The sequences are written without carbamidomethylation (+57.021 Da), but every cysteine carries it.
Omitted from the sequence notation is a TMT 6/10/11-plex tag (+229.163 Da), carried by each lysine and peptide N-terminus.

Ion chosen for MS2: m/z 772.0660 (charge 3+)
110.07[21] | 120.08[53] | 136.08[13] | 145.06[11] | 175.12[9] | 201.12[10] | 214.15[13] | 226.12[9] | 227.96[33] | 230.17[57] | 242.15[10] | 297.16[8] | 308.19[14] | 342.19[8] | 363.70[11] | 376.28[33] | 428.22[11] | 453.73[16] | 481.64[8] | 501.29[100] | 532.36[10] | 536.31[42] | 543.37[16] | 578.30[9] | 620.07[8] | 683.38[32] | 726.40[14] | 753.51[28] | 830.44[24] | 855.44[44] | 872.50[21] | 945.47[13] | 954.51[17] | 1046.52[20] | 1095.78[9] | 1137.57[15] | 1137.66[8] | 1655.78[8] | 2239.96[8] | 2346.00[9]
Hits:
  VGDPQEVNSITDFFCK - 99%
Modifications: only the fixed ones | Theoretical neutral mass: 2313.1717 Da | Error: +1.9 ppm | Intensity explained: 61% | Cleavages seen: 10 of 15 | Precursor neutral mass: 2313.176 Da
Assignments: 501.29: b3, 230.17: intact tag, 120.08: imm. F, 855.44: b6, 536.31: y2, 376.28: y1, 683.38: y3, 830.44: y4, 1046.52: y6, 954.51: b7, 1137.57: b9-H2O, 726.40: b5, 945.47: y5, 201.12: SI internal, 226.12: PQ internal, 342.19: y3 2+

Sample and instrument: The material is from Drosophila melanogaster. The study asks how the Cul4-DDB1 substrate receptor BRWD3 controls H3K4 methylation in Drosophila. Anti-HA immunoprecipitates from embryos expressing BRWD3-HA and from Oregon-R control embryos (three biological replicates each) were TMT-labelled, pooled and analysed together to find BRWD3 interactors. Sample conditions: material: embryos; time: 18-24 h after egg laying; extract: anti-HA immunoprecipitation; mixed conditions: BRWD3-HA IP and Oregon-R control IP, 3 replicates each. Proteins were cut into peptides with trypsin. Instrument used: Orbitrap Fusion. Fragmentation used: HCD.